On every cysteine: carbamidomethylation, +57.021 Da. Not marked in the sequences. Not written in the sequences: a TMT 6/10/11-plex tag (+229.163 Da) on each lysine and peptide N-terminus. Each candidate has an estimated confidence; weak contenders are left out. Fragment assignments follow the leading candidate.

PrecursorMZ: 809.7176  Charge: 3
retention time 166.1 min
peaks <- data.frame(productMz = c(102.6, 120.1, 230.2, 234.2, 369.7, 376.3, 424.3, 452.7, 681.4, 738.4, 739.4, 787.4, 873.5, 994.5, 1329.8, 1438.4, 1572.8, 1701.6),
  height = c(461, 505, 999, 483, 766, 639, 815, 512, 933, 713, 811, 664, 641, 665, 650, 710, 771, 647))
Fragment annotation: y6+ (873.5); b2+ (424.3); b5+ (681.4); b6+ (738.4); b6++ (369.7); F immonium (120.1)
Rank 1: GHAADGPENLEFSSFMFWR
Confidence: low, 60%
Lower-ranked matches: something unlisted - low, 40%
Observed mass: 2426.131 Da

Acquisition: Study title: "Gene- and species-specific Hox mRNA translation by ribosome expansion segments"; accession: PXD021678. The sample originates from Mus musculus. The study asks how a stem-loop in the 5' UTR of mouse Hoxa9 mRNA recruits ribosomes through rRNA expansion segment ES9S. RNA-protein complexes were pulled down with 4xS1m-aptamer fusion RNAs (Hoxa9 elements P3 and P4 in C3H/10T1/2 cell lysate; Hoxa9 IRES180 and an unrelated viral IRES in E11.5 embryo lysate) against an aptamer-only control, and quantified by TMT 6plex. Sample conditions: strain: FVB; material: embryo lysate; time: embryonic day 11.5; extract: 4xS1m aptamer RNA pulldown, RNase A eluate. The proteins had been digested by trypsin. Instrument = LTQ Orbitrap Elite; fragmentation = HCD. Low-resolution MS/MS; allow 0.5 m/z on fragment masses.